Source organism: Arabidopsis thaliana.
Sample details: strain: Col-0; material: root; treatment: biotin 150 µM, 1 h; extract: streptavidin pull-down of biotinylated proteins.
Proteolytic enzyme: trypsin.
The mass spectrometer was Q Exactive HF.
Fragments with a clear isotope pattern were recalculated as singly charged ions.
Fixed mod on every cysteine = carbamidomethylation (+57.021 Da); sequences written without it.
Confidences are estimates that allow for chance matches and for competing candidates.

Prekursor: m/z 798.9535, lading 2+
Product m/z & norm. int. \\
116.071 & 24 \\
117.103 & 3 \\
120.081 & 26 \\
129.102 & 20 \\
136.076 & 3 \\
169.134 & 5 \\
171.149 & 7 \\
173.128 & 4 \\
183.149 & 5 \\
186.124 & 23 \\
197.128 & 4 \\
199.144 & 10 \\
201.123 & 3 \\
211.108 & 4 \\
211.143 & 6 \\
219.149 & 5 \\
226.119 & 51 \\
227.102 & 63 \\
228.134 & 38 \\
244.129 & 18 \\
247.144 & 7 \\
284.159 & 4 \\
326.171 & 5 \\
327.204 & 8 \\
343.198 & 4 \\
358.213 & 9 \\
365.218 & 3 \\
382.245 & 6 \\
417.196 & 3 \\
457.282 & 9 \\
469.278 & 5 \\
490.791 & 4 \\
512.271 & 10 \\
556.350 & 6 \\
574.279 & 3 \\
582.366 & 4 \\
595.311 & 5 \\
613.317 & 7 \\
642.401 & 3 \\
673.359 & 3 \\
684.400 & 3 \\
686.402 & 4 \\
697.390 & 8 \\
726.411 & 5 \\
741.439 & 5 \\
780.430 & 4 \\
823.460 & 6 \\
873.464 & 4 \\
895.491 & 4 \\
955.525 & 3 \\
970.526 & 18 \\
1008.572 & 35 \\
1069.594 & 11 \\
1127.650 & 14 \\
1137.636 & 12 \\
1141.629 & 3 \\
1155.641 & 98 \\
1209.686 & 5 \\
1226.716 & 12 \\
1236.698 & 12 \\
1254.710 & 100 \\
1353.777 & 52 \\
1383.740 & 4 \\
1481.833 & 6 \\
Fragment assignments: b12 (1254.71), b11 (1155.64), y2-NH3 (227.10), b13 (1353.78), y2-H2O (226.12), internal-VQ (228.13), b10 (1008.57), immonium F (120.08), y1 (116.07), b2 (186.12), y2 (244.13), a11 (1127.65), a12 (1226.72), b12-H2O (1236.70), b11-H2O (1137.64), internal-VV (199.14), internal-PVSLD (512.27), internal-PLF (358.21), internal-PLFV (457.28), b7 (697.39), internal-VVQ (327.20), internal-VV-CO (171.15), internal-FV (247.14), internal-PVSLDT (613.32), b4 (382.25), internal-PL (211.14), internal-PLFVV (556.35), b14 (1481.83), internal-PL-CO (183.15), y3-NH3 (326.17), internal-FV-CO (219.15), internal-PV-CO (169.13), b5 (469.28), internal-PV (197.13), b9 (895.49), y3 (343.20), b8-H2O (780.43), internal-SL-CO (173.13), b6 (582.37), internal-PVS (284.16), internal-SL (201.12), internal-SLDT (417.20), b4-NH3 (365.22)
Suggested sequence: GKPVSLDTPLFVVQP - high
Modifications: none
Molecular formula: C75H121N17O21
Calculated monoisotopic mass: 1595.8923 Da
Share of listed intensity explained: 86%
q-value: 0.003
Neutral mass: 1595.892 Da
Cleavage: one end was not made by the enzyme